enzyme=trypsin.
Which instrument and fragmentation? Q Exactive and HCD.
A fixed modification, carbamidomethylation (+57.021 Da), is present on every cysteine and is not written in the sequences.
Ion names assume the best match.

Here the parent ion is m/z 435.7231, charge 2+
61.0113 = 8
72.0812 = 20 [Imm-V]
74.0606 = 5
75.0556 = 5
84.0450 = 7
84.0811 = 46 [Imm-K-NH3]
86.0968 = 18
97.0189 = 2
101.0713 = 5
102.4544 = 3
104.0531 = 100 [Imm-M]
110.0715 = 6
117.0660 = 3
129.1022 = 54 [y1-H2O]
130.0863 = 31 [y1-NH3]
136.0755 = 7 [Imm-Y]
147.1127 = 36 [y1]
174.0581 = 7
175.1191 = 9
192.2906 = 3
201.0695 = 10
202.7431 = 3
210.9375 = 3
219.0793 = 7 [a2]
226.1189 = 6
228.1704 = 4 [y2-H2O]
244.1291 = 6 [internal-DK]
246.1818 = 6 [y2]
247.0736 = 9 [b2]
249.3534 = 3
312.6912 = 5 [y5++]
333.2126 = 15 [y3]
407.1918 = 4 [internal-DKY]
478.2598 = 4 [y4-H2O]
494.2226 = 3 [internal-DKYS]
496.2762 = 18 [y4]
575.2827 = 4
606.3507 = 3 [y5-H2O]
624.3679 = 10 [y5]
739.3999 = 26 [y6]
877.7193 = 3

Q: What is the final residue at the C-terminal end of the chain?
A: K = lysine.

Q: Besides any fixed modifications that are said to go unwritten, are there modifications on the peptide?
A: Modifications to report: none.

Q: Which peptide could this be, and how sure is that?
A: MDKYSVK
Assignment confidence: almost certain

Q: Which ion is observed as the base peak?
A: The peak at m/z 104.0531 is the ion Imm-M, which here means the immonium ion of methionine.

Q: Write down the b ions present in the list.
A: b2.

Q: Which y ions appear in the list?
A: y1, y2, y3, y4, y5 and y6.

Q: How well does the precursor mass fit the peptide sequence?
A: Error in ppm: 0.0 (calculated m/z 435.7231).